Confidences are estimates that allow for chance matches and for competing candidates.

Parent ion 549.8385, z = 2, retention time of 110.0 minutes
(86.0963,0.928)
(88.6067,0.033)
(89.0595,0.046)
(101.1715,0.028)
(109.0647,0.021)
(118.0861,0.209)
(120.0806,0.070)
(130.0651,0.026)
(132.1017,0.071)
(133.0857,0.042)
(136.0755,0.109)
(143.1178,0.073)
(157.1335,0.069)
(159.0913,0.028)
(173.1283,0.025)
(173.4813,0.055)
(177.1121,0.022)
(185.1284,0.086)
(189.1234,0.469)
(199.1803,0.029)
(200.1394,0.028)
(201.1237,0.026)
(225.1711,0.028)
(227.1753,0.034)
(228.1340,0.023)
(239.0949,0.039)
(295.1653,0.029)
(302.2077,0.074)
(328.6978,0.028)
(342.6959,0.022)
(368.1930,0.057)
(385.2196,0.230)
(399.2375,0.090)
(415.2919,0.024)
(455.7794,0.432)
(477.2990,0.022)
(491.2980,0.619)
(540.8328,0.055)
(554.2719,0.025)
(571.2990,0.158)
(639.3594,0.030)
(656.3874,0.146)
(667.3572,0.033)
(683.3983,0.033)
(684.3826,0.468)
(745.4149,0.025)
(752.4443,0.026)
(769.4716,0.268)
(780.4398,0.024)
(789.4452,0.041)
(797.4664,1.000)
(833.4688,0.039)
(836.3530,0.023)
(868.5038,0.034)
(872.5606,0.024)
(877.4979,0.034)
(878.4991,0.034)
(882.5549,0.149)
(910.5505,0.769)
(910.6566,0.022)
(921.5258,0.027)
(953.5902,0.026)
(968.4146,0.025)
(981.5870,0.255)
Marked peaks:
- 86.0963: imm. L/I
- 118.0861: y1
- 157.1335: int LA-CO
- 159.0913: imm. W
- 185.1284: int LA
- 189.1234: y2
- 199.1803: int LL-CO
- 227.1753: int LL
- 302.2077: y3
- 342.6959: b5^2
- 368.1930: b3-NH3
- 385.2196: b3
- 399.2375: b6^2
- 415.2919: y4
- 455.7794: b7^2
- 491.2980: b8^2
- 540.8328: parent-H2O^2
- 554.2719: b4-NH3
- 571.2990: b4
- 656.3874: a5
- 667.3572: b5-NH3
- 684.3826: b5
- 769.4716: a6
- 780.4398: b6-NH3
- 797.4664: b6
- 882.5549: a7
- 910.5505: b7
- 953.5902: a8
- 981.5870: b8
First choice: RLDWLLLAV
Est. probability: 0.99
Modified residues: none; Calculated monoisotopic mass: 1097.6597 Da; Explained intensity: 84%; Bond coverage: 6 of 8; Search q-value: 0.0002; Protein: BLOC-2 complex member HPS5 (HPS5, Q9UPZ3); Protein's organism: Homo sapiens

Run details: Organism: Homo sapiens. Recorded for this sample: run type: fraction series; strain: SK-N-MC expressing HLA-A*02:01; material: cells; health: Ewing sarcoma; treatment: interferon gamma; dose: 100 IU/mL; time: 24 h; extract: HLA class I peptides (bb7.2 immunoprecipitation); fraction: 5. The peptides went into the measurement without being digested by a protease. The peptide ions were fragmented by HCD; the mass spectrometer was Orbitrap Fusion.